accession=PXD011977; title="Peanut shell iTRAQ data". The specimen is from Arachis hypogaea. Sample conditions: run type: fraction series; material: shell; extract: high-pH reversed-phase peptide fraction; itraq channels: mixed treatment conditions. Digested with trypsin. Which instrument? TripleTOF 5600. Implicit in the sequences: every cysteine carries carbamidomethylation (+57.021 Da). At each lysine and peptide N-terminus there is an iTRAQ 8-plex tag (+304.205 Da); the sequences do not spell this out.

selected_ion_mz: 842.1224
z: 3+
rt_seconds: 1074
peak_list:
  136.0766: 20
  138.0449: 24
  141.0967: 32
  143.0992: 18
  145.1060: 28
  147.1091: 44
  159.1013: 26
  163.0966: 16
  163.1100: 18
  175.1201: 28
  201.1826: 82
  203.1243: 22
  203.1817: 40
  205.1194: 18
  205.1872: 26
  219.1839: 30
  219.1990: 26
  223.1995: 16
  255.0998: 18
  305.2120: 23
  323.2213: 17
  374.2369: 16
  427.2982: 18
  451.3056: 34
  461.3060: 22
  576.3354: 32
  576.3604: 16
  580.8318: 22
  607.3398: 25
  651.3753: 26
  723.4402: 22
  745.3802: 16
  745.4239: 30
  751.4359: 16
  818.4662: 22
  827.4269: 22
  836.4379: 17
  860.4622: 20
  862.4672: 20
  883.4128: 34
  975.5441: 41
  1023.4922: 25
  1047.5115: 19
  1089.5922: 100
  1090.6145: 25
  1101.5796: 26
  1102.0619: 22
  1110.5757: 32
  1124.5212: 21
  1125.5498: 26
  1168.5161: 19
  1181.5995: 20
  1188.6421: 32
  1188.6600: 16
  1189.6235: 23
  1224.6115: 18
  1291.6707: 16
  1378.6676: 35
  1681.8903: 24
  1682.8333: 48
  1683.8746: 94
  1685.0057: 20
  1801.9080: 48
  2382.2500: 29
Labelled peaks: 136.08 (Imm-Y), 305.21 (tag ion), 461.31 (b1), 576.34 (b2), 651.38 (b9^2), 723.44 (y4), 751.44 (b11^2), 836.44 (precursor-NH3^3), 862.47 (b5), 975.54 (b6), 1023.49 (y6), 1089.59 (b7), 1188.66 (b8), 1801.91 (b13)
Candidate: RDGQTLNVLVTYDANSK, carrying a sodium ion in place of a proton (+21.982 Da) at an undetermined site
Certainty: 0.90